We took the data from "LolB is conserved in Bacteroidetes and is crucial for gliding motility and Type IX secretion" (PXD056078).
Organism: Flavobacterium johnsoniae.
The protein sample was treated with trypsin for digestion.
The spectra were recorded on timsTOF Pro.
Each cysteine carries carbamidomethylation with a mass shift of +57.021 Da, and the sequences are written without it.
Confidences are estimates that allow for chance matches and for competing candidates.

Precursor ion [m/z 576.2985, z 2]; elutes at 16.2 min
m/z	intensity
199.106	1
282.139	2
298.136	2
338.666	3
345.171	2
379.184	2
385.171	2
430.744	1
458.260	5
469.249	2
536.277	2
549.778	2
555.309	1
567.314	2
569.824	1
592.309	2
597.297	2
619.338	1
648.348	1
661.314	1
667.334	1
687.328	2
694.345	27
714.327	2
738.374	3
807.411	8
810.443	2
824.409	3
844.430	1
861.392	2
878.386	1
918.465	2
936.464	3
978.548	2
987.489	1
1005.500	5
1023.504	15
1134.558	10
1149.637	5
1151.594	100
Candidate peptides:
  KSELPEASYK: 99%
Molecular formula: C51H82N12O18 | Theoretical neutral mass: 1150.5870 Da | Precursor error: -4.0 ppm | Share of listed intensity explained: 79% | Observed mass: 1150.582 Da | Stretches of unproven order: E6-Y9
Explained peaks: b2-NH3 = 199.106 | y6-H2O++ = 338.666 | b3 = 345.171 | internal PEAS = 385.171 | b4 = 458.260 | b5 = 555.309 | y5 = 597.297 | b6-NH3 = 667.334 | y6 = 694.345 | b7-NH3 = 738.374 | y7 = 807.411 | b8-H2O = 824.409 | y8-H2O = 918.465 | y8 = 936.464 | b9-H2O = 987.489 | b9 = 1005.500 | y9 = 1023.504 | precursor = 1151.594